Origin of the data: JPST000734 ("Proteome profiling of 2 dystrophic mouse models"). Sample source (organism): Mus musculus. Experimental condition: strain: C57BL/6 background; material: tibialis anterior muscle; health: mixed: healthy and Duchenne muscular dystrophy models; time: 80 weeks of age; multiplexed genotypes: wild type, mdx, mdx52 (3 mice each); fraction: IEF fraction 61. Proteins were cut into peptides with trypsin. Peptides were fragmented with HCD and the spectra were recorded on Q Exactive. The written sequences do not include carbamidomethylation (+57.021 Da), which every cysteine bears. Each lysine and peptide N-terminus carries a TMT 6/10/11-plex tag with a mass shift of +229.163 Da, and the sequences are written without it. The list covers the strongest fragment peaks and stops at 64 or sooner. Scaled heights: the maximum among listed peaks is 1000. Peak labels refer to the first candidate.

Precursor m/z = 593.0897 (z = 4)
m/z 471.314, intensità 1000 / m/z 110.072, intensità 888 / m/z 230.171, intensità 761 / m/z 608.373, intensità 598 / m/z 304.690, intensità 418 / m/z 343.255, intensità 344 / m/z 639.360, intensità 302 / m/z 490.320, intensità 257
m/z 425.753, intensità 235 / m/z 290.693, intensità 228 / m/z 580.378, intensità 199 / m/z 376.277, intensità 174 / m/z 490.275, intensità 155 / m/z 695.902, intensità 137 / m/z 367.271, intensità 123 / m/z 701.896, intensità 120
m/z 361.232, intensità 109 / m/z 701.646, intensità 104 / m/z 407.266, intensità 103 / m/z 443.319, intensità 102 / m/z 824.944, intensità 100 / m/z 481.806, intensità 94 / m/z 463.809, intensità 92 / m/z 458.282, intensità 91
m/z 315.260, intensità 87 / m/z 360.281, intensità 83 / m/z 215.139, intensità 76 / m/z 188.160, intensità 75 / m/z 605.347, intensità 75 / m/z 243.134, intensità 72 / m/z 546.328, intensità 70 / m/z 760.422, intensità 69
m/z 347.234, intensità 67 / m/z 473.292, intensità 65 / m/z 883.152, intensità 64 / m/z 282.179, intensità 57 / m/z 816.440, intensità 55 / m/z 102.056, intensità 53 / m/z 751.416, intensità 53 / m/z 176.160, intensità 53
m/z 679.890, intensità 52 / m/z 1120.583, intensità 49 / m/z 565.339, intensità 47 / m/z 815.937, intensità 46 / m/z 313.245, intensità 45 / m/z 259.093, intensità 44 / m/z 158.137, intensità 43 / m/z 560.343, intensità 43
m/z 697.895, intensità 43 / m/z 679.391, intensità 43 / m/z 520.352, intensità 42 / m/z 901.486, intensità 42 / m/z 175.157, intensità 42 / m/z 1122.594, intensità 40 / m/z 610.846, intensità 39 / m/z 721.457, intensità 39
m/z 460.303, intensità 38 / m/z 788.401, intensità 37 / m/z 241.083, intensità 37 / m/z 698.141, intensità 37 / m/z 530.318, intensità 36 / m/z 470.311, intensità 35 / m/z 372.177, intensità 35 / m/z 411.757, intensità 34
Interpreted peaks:
mz,ion
376.277,y1+ +K
490.320,y2+ +N
605.347,y3+ +D
481.806,y4++ +K
546.328,y5++ +E
610.846,y6++ +E
639.360,y7++ +G
695.902,y8++ +L
760.422,y9++ +E
824.944,y10++ +E
343.255,b1+ +L
471.314,b2+ +Q
608.373,b3+ +H
304.690,b3++
721.457,b4+ +L
361.232,b4++
425.753,b5++ +E
490.275,b6++ +E
473.292,y2-NH3+
751.416,y9-H2O++
815.937,y10-H2O++
816.440,y10-NH3++
315.260,a1+
443.319,a2+
580.378,a3+
215.139,int. LE-CO
241.083,int. EE-H2O
243.134,int. LE
259.093,int. EE
372.177,int. LEE
102.056,immonium E
110.072,immonium H
230.171,intact tag
First choice: LQHLEELGEEKDNK
ID confidence: near certain
Theoretical neutral mass: 2368.3207 Da; Cleavages seen: 13 of 13; Observed mass: 2368.330 Da; Residues the ladder does not order: none